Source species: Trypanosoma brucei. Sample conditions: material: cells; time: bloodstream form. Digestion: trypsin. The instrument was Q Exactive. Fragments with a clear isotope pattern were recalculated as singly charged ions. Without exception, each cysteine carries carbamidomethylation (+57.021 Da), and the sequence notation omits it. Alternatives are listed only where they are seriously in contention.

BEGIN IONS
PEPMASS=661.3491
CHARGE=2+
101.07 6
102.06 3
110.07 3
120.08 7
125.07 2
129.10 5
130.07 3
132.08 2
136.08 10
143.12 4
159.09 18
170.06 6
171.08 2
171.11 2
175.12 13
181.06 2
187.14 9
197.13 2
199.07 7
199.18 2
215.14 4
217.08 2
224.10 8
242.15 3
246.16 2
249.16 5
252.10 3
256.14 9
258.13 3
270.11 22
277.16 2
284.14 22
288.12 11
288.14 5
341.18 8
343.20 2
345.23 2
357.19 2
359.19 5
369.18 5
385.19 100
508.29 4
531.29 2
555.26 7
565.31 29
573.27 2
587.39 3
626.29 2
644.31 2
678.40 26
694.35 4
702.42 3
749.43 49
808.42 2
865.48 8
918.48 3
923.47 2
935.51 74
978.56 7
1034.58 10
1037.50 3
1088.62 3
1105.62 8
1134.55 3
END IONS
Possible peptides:
- ESAVWALGYVAR (0.99)
Mods: none; Molecular formula: C61H92N16O17; Calculated monoisotopic mass: 1320.6826 Da; Precursor mass error: +0.8 ppm; Backbone bonds with an ion: 10 of 11; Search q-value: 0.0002; Species: Trypanosoma brucei; Neutral mass: 1320.684 Da
Peak annotations: 175.12 [y1], 246.16 [y2], 345.23 [y3], 508.29 [y4], 565.31 [y5], 678.40 [y6], 749.43 [y7], 935.51 [y8], 1034.58 [y9], 1105.62 [y10], 217.08 [b2], 288.12 [b3], 573.27 [b5], 644.31 [b6], 918.48 [y8-NH3], 199.07 [b2-H2O], 270.11 [b3-H2O], 369.18 [b4-H2O], 555.26 [b5-H2O], 102.06 [a1], 143.12 [int. AV-CO], 171.11 [int. AV], 242.15 [int. ALG], 258.13 [int. WA], 357.19 [int. AVW], 136.08 [imm Y], 159.09 [imm W]